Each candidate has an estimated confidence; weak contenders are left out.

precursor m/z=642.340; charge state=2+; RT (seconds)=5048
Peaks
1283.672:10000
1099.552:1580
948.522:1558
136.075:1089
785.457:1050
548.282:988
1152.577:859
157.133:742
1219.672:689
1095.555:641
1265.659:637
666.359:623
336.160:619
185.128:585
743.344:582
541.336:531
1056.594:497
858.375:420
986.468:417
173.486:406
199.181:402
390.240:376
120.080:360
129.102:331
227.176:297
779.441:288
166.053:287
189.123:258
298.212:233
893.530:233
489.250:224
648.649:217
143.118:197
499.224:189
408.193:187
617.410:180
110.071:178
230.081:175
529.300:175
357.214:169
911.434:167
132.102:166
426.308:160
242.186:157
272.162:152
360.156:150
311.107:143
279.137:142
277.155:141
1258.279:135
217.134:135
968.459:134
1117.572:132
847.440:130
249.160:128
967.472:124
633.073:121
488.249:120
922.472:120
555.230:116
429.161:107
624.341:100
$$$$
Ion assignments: {"y1": 132.102, "y2": 189.123, "y3": 336.160, "y4": 499.224, "y6": 743.344, "y7": 858.375, "y8": 986.468, "y9": 1099.552, "b2": 185.128, "b3": 298.212, "b4": 426.308, "b5": 541.336, "b7": 785.457, "b8": 948.522, "b9": 1095.555, "b9++": 548.282, "b10": 1152.577, "y3-CH4SO": 272.162, "y8-CH4SO": 922.472, "y8-H2O": 968.459, "a2": 157.133, "prec": 1283.672, "internal-LL-CO": 199.181, "internal-LL": 227.176, "internal-LK": 242.186, "internal-YM[+15.9949]": 311.107, "internal-LKD": 357.214, "internal-DPF": 360.156, "internal-PFY": 408.193, "internal-KDPF": 488.249, "internal-PFYM[+15.9949]": 555.230, "Imm-F": 120.080, "Imm-Y": 136.075}
Best candidate: ALLKDPFYM[+15.9949]GL
Conf.: secure, 99%
Lower-ranked matches: none found
Molecular formula: C61H94N12O16S; Theoretical neutral mass: 1282.6631 Da; Matched intensity: 78%; Taxon: Homo sapiens

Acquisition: Organism of origin: Homo sapiens. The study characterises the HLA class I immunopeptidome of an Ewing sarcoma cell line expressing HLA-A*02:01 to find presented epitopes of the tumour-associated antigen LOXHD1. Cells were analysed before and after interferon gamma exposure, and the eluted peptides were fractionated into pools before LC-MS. Conditions of this sample: run type: fraction series; strain: SK-N-MC expressing HLA-A*02:01; material: cells; health: Ewing sarcoma; treatment: untreated; extract: HLA class I peptides (bb7.2 immunoprecipitation); fraction: 2. Enzyme field: none; sample not digested. The peptides were measured on Orbitrap Fusion.